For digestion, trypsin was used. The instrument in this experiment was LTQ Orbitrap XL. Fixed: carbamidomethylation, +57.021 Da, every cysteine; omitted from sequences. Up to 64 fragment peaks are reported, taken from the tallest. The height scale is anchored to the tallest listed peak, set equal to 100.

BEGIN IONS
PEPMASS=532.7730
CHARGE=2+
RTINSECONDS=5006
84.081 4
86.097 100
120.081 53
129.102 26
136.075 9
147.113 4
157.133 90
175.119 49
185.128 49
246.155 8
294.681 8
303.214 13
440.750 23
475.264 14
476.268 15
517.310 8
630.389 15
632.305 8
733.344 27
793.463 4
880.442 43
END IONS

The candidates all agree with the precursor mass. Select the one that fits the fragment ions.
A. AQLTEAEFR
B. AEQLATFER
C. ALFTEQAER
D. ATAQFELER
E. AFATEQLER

C = ALFTEQAER.

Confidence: confident, 98%
Ion assignments:
86.097	immonium L/I
120.081	immonium F
157.133	a2
175.119	y1
185.128	b2
632.305	y5
733.344	y6